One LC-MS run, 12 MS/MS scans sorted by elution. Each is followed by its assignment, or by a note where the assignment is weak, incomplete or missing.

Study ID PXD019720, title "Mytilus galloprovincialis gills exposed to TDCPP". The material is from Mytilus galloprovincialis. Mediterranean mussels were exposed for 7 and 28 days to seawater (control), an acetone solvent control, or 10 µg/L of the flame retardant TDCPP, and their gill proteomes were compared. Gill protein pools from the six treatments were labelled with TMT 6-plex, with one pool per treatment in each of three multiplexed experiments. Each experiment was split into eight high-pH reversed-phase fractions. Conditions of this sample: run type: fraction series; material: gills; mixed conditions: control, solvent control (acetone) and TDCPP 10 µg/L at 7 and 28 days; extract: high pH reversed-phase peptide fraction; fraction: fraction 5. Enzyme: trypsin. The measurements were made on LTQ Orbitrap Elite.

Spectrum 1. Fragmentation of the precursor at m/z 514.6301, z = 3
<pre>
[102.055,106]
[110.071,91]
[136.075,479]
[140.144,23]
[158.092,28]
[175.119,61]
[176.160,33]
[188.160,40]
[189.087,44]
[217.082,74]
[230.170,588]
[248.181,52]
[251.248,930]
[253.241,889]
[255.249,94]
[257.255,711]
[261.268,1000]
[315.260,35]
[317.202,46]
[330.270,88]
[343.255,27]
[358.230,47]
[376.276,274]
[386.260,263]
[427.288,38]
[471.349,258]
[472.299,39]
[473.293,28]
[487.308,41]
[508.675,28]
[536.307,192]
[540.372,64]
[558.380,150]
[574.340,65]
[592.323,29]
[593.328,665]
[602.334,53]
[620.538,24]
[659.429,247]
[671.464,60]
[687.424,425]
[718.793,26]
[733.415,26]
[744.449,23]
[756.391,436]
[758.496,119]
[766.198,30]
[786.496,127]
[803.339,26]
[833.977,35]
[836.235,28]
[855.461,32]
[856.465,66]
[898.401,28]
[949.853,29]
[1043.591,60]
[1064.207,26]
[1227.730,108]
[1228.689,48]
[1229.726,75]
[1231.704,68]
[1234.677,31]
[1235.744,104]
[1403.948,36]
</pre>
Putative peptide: LK[TMT6plex]SEVYGC[Carbamidomethyl]K[TMT6plex], confident
Modifications: a TMT 6/10/11-plex tag on K2, carbamidomethylation on C8 and a TMT 6/10/11-plex tag on K9
Precursor error: -0.3 ppm
Residues the ladder does not order: L1-K2
Peaks accounted for:
- y1, 376.276
- y2, 536.307
- y3, 593.328
- y4, 756.391
- y5, 855.461
- b2, 471.349
- b3, 558.380
- b4, 687.424
- b5, 786.496
- b3-H2O, 540.372
- a4, 659.429
- a5, 758.496
- K[TMT6plex]SE internal, 574.340
- imm(E), 102.055
- imm(Y), 136.075
- intact tag, 230.170

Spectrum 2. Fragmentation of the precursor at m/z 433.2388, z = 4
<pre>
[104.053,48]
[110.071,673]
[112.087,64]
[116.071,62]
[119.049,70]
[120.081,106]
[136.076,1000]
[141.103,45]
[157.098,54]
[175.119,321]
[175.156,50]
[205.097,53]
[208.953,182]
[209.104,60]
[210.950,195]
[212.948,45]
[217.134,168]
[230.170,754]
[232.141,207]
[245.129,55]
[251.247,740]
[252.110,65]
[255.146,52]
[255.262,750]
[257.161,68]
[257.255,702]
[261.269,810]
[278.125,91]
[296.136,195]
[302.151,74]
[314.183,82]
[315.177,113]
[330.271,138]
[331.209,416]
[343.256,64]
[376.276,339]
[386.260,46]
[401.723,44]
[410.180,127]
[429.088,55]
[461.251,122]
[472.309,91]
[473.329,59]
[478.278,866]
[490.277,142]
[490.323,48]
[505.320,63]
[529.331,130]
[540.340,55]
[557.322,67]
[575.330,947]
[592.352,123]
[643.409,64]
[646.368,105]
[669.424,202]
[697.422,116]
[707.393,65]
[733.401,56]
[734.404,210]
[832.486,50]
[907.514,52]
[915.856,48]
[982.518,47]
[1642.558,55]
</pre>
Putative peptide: SAHNK[TMT6plex]GPAYPFGVR, confident
Modifications: a TMT 6/10/11-plex tag on K5
Precursor error: -0.1 ppm
Residues the ladder does not order: S1-H3, K5-Y9, G12-V13
Peaks accounted for:
- y1, 175.119
- y3, 331.209
- y4, 478.278
- y5, 575.330
- b3, 296.136
- b4, 410.180
- y2-NH3, 257.161
- y3-NH3, 314.183
- b3-H2O, 278.125
- PFG internal, 302.151
- NK[TMT6plex]G internal, 529.331
- imm(H), 110.071
- imm(R-NH3), 112.087
- imm(F), 120.081
- imm(Y), 136.076
- intact tag, 230.170

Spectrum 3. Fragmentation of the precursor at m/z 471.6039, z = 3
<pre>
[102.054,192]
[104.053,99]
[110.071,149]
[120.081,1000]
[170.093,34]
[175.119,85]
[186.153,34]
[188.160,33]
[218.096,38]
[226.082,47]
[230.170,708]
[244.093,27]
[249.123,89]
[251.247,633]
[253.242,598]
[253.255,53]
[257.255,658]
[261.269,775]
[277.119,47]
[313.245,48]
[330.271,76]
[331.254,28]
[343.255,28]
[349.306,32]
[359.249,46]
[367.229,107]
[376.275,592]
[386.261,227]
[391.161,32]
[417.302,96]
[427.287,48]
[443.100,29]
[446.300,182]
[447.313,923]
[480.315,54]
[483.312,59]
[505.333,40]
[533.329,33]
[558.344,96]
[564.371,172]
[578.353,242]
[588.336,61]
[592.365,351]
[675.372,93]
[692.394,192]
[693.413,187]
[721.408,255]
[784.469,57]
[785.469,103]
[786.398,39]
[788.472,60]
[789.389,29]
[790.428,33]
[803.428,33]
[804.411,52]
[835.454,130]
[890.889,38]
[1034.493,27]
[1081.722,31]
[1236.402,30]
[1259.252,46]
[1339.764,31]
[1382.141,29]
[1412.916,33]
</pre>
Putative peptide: SK[TMT6plex]FENMAK[TMT6plex], confident
Modifications: a TMT 6/10/11-plex tag on K2 and a TMT 6/10/11-plex tag on K8
Precursor error: -0.0 ppm
Residues the ladder does not order: S1-F3
Peaks accounted for:
- y1, 376.275
- y2, 447.313
- y3, 578.353
- y4, 692.394
- b3, 592.365
- b4, 721.408
- b5, 835.454
- y1-NH3, 359.249
- y4-NH3, 675.372
- y5-H2O, 803.428
- y5-NH3, 804.411
- b2-H2O, 427.287
- a2, 417.302
- a3, 564.371
- a4, 693.413
- EN-H2O internal, 226.082
- EN internal, 244.093
- FE-CO internal, 249.123
- FE internal, 277.119
- FEN internal, 391.161
- K[TMT6plex]F internal, 505.333
- imm(E), 102.054
- imm(M), 104.053
- imm(F), 120.081
- intact tag, 230.170

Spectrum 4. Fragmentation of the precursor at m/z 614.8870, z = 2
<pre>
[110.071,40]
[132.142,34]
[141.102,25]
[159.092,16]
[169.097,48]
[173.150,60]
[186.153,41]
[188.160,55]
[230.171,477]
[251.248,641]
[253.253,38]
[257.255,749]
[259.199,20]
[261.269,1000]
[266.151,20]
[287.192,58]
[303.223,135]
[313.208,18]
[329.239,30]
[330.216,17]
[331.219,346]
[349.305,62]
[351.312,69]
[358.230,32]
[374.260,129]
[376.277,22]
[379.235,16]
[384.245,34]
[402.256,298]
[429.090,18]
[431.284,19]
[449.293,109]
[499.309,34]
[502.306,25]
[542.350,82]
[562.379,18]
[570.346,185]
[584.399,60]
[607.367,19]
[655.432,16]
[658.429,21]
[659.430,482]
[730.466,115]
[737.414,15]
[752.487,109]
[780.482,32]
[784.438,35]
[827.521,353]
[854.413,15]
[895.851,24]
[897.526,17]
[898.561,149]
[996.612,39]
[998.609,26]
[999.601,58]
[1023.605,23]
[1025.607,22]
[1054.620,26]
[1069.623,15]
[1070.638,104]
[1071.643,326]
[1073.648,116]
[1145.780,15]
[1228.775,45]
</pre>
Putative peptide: no reliable match

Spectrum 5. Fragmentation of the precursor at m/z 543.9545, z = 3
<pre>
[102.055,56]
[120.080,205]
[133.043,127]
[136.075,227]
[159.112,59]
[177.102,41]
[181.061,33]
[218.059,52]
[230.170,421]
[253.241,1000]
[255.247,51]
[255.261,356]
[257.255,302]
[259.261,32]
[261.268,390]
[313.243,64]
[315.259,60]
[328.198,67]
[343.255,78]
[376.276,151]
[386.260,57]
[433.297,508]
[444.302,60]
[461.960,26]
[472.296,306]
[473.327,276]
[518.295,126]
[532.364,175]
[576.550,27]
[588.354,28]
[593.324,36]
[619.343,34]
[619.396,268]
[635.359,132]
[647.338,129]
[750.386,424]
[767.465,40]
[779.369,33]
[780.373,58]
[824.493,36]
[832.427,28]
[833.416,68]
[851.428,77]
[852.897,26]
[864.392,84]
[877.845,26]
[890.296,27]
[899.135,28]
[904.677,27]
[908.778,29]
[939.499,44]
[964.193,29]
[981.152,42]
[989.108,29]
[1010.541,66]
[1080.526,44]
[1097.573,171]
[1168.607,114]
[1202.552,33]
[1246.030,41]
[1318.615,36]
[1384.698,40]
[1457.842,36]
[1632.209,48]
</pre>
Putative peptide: C[Carbamidomethyl]K[TMT6plex]EC[Carbamidomethyl]GFSVGK[TMT6plex], confident
Modifications: carbamidomethylation on C1, a TMT 6/10/11-plex tag on K2, carbamidomethylation on C4 and a TMT 6/10/11-plex tag on K10
Precursor error: -0.2 ppm
Residues the ladder does not order: C1-K2, C4-G5
Peaks accounted for:
- y1, 376.276
- y2, 433.297
- y3, 532.364
- y4, 619.396
- b2, 518.295
- b3, 647.338
- b5, 864.392
- a1, 133.043
- a3, 619.343
- imm(E), 102.055
- imm(F), 120.080
- intact tag, 230.170

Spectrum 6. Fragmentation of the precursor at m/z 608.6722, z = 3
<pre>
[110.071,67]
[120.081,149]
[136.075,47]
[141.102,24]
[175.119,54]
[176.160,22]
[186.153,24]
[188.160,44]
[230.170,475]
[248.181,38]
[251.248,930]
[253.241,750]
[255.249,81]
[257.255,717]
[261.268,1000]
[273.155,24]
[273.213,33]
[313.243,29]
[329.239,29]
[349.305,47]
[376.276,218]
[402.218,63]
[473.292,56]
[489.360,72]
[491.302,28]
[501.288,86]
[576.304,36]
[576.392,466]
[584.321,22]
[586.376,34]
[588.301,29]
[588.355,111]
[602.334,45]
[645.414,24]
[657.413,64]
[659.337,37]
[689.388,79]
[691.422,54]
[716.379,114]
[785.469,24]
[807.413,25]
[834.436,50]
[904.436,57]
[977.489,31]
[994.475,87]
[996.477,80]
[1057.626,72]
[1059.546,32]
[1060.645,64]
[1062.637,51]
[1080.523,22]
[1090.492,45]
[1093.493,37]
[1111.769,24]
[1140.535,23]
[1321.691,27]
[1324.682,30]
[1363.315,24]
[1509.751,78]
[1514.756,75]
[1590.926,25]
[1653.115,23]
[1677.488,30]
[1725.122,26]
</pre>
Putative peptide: [TMT6plex]-DGVTNFNRN[Deamidated]SLK[TMT6plex], probable
Modifications: a TMT 6/10/11-plex tag on the N-terminus, deamidation on N9 and a TMT 6/10/11-plex tag on K12
Precursor error: +0.3 ppm
Residues the ladder does not order: D1-G2, F6-N7
Peaks accounted for:
- y1, 376.276
- y2, 489.360
- y3, 576.392
- y4, 691.422
- b2, 402.218
- b3, 501.288
- b4, 602.334
- b5, 716.379
- b7, 977.489
- b4-H2O, 584.321
- a3, 473.292
- imm(F), 120.081
- intact tag, 230.170

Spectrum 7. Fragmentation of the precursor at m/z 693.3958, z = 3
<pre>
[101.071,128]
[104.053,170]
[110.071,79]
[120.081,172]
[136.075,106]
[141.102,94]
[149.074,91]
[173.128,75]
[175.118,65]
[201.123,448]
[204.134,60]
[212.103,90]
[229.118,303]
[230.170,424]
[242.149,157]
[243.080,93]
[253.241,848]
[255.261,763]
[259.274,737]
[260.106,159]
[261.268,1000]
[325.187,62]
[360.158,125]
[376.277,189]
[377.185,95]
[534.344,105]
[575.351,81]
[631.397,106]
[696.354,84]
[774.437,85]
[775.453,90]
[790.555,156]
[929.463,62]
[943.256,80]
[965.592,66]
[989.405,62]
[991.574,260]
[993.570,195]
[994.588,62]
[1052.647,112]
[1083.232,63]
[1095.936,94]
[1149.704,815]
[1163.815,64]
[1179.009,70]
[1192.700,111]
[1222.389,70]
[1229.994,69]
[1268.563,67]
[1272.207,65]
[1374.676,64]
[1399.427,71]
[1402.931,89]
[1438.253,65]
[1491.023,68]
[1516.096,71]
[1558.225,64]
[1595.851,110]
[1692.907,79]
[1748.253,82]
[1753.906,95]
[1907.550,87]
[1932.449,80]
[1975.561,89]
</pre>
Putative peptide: DLMQLQTVPFDGK[TMT6plex]K[TMT6plex], probable
Modifications: a TMT 6/10/11-plex tag on K13 and a TMT 6/10/11-plex tag on K14
Precursor error: +0.4 ppm
Residues the ladder does not order: D1-L2, Q4-V8, F10-D11, G12-K13
Peaks accounted for:
- y1, 376.277
- y3, 790.555
- y5, 1052.647
- y6, 1149.704
- y6^2+, 575.351
- b2, 229.118
- b3, 360.158
- a2, 201.123
- PFDGK[TMT6plex] internal, 774.437
- imm(Q), 101.071
- imm(M), 104.053
- imm(F), 120.081
- intact tag, 230.170

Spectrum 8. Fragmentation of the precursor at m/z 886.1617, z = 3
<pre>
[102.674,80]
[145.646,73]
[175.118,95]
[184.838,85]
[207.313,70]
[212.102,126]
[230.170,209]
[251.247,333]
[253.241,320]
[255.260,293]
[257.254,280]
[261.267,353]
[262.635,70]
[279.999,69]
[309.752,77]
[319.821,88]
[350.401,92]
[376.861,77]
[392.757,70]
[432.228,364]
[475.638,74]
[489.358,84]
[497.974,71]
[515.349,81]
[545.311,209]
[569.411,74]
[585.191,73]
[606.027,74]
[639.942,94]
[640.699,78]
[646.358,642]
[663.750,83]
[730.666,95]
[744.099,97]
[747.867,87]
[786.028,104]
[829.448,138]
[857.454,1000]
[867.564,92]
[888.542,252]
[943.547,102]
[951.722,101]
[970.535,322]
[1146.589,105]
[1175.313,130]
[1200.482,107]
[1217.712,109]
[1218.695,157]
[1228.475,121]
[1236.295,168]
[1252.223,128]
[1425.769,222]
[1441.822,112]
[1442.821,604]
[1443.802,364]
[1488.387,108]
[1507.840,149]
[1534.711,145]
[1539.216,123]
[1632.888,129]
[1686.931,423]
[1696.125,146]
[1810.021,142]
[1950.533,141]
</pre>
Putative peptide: [TMT6plex]-SDITPNIPFPQTLDENLK[TMT6plex]R, confident
Modifications: a TMT 6/10/11-plex tag on the N-terminus and a TMT 6/10/11-plex tag on K18
Precursor error: -0.2 ppm
Residues the ladder does not order: S1-D2, P5-N6, P8-F9, P10-Q11, T12-D14, E15-K18
Peaks accounted for:
- y1, 175.118
- y5, 888.542
- y8, 1217.712
- y10, 1442.821
- y12, 1686.931
- b2, 432.228
- b3, 545.311
- b4, 646.358
- b6, 857.454
- b7, 970.535
- y2-NH3, 515.349
- intact tag, 230.170

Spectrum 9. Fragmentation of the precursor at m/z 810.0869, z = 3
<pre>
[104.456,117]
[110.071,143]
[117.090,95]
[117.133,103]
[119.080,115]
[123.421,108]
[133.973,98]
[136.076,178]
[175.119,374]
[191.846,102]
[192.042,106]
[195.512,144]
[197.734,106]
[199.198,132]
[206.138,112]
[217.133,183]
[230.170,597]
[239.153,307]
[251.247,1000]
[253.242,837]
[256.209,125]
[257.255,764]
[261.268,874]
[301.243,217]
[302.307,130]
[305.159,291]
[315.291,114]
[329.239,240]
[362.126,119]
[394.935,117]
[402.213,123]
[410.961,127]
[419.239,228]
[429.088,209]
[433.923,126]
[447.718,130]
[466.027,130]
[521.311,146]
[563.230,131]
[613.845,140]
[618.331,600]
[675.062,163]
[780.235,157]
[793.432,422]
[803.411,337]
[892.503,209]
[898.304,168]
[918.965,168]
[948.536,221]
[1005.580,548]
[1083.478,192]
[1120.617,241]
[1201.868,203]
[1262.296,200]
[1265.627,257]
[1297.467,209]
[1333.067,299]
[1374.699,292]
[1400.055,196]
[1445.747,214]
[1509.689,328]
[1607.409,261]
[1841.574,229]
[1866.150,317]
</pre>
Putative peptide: [TMT6plex]-VSSN[Deamidated]GQYADRDIVQFVPFR, likely
Peaks accounted for:
- y1, 175.119
- y3, 419.239
- y6, 793.432
- y7, 892.503
- y8, 1005.580
- y9, 1120.617
- b1, 329.239
- b4, 618.331
- b6, 803.411
- y2-NH3, 305.159
- y3-NH3, 402.213
- y11-NH3, 1374.699
- y12-NH3, 1445.747
- a1, 301.243
- imm(Y), 136.076
- intact tag, 230.170

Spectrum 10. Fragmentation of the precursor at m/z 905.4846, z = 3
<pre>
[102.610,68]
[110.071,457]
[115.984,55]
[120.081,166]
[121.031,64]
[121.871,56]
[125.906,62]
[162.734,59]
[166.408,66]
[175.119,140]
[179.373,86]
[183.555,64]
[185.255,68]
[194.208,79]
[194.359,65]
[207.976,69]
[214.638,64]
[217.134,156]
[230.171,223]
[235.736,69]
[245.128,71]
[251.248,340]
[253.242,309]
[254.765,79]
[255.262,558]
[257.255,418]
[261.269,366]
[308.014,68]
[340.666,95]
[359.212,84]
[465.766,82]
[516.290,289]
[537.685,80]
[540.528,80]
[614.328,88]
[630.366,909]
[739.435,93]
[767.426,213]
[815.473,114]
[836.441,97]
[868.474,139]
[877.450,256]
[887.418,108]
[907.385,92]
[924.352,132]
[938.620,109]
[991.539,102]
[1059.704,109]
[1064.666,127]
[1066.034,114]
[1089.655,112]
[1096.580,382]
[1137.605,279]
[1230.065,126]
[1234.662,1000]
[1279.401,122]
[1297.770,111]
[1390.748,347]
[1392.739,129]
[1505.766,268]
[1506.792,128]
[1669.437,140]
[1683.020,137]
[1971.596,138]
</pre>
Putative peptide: [TMT6plex]-GITEHTIDIN[Deamidated]GVPFLFVDVGGQR, probable
Modifications: a TMT 6/10/11-plex tag on the N-terminus and deamidation on N10
Precursor error: +1.5 ppm
Residues the ladder does not order: G1-E4, I7-D8, G11-V12, F14-L15, F16-D18, V19-Q22
Peaks accounted for:
- y1, 175.119
- y5, 516.290
- y8, 877.450
- y10, 1137.605
- y11, 1234.662
- y13, 1390.748
- y14, 1505.766
- b4, 630.366
- b5, 767.426
- b6, 868.474
- b8, 1096.580
- a5, 739.435
- PF-CO internal, 217.134
- PF internal, 245.128
- imm(H), 110.071
- imm(F), 120.081
- intact tag, 230.171

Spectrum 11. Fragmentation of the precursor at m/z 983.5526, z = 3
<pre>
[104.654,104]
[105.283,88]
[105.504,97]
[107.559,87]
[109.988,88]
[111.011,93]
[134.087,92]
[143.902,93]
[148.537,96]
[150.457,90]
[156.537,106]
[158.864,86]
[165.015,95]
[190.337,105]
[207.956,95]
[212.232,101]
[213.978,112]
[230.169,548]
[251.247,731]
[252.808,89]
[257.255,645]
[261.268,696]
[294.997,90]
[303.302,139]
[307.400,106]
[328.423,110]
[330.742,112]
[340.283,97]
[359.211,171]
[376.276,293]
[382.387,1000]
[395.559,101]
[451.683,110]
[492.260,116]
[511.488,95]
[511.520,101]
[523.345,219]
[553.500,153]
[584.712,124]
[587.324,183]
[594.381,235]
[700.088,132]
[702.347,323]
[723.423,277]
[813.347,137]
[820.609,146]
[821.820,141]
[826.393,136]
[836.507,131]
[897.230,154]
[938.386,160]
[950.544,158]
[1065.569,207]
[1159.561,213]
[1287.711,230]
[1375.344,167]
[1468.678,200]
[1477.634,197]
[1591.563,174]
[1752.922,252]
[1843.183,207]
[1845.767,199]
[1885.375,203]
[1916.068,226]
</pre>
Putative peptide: [TMT6plex]-ELDDK[TMT6plex]LN[Deamidated]GLAIEIDNLEAFK[TMT6plex], probable
Modifications: a TMT 6/10/11-plex tag on the N-terminus, a TMT 6/10/11-plex tag on K5, deamidation on N7 and a TMT 6/10/11-plex tag on K20
Precursor error: -0.1 ppm
Residues the ladder does not order: L2-D3, K5-N7, G8-I13
Peaks accounted for:
- y1, 376.276
- y2, 523.345
- y3, 594.381
- y4, 723.423
- y5, 836.507
- y6, 950.544
- y7, 1065.569
- b1, 359.211
- b3, 587.324
- b4, 702.347
- b7, 1287.711
- intact tag, 230.169

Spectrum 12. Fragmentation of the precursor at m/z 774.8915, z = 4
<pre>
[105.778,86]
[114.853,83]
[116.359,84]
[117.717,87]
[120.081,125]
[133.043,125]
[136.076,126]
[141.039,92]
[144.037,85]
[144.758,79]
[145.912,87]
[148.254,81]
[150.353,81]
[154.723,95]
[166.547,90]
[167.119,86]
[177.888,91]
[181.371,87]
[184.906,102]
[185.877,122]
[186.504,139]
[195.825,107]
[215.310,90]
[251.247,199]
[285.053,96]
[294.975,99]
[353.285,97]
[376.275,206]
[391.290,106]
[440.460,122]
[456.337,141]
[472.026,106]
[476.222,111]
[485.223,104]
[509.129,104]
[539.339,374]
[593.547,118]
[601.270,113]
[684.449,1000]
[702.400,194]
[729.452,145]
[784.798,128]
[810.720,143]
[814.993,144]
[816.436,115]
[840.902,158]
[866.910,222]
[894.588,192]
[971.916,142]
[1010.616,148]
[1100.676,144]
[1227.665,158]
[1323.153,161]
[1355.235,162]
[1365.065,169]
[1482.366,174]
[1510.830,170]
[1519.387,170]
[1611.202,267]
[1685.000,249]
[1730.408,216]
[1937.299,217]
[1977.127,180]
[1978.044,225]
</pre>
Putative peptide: [TMT6plex]-IIIDPLC[Carbamidomethyl]EGC[Carbamidomethyl]IIDN[Deamidated]GFGYNYYK[TMT6plex], probable
Modifications: a TMT 6/10/11-plex tag on the N-terminus, carbamidomethylation on C7, carbamidomethylation on C10, deamidation on N14 and a TMT 6/10/11-plex tag on K22
Precursor error: -0.7 ppm
Residues the ladder does not order: I1-I2, I3-D4, P5-L6, C7-Y18
Peaks accounted for:
- y1, 376.275
- y2, 539.339
- y3, 702.400
- y4, 816.436
- b2, 456.337
- b4, 684.449
- b6, 894.588
- imm(F), 120.081
- imm(C(cam)), 133.043
- imm(Y), 136.076